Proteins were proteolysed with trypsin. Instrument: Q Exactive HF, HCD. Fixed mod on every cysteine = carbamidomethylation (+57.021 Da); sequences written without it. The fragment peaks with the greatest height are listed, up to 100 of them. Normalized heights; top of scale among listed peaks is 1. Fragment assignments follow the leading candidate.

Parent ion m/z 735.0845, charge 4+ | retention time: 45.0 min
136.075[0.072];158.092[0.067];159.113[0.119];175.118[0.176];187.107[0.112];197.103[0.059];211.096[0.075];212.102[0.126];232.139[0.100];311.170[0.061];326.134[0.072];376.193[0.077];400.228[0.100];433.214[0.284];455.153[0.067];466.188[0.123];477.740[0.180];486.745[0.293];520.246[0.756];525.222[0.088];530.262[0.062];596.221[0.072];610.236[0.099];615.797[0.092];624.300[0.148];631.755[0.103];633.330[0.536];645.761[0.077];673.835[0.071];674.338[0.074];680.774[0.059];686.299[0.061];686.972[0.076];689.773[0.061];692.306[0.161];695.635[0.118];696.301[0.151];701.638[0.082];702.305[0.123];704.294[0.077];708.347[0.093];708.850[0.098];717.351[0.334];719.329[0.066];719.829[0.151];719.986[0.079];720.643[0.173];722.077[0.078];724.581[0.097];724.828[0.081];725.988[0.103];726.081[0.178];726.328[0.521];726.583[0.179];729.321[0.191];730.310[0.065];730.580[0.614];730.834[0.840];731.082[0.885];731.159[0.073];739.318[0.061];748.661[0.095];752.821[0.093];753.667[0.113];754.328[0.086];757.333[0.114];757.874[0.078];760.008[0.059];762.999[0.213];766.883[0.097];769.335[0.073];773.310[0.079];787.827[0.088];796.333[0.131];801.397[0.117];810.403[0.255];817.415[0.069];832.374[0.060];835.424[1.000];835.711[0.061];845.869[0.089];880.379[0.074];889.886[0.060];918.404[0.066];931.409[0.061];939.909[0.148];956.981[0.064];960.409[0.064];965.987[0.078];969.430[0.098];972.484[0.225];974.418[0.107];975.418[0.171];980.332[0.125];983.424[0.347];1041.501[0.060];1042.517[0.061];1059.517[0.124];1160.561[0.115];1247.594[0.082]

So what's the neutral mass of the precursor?
2936.309 Da, the result of (m/z minus 1.00728) times 4.

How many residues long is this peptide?
Number of residues: 29.

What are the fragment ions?
175.118	y1
376.193	y4
433.214	y5
520.246	y6
633.330	y7
835.424	y9
972.484	y10
486.745	y10²⁺
1059.517	y11
530.262	y11²⁺
1160.561	y12
1247.594	y13
624.300	y13²⁺
673.835	y14²⁺
717.351	y15²⁺
766.883	y16²⁺
810.403	y17²⁺
610.236	b11²⁺
752.821	b14²⁺
845.869	b16²⁺
939.909	b18²⁺
983.424	b19²⁺
701.638	b20³⁺
835.711	b24³⁺
158.092	y1-NH3
817.415	y9-H2O
477.740	y10-H2O²⁺
1041.501	y11-H2O
708.347	y15-H2O²⁺
757.874	y16-H2O²⁺
801.397	y17-H2O²⁺
787.827	b15-NH3²⁺
880.379	b17-H2O²⁺
931.409	b18-NH3²⁺
974.418	b19-H2O²⁺
730.580	precursor-H2O⁴⁺
730.834	precursor-NH3⁴⁺
159.113	internal-VS-CO
187.107	internal-VS
212.102	internal-PN
311.170	internal-PNV
674.338	y14²⁺ iso1
708.850	y15-H2O²⁺ iso1
731.082	precursor-NH3⁴⁺ iso1

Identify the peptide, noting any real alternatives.
ESRMSGECAPNVSVSVSTSHTTISGGGSR
ID confidence: 90%
Alternatives: none

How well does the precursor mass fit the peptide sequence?
Theoretical m/z 735.0911; mass error -9.0 ppm.

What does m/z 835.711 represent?
The peak at m/z 835.711 is b24³⁺: the first 24 residues (ESRMSGECAPNVSVSVSTSHTTIS), charge 3+.

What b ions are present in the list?
b11, b14, b16, b18, b19, b20 and b24.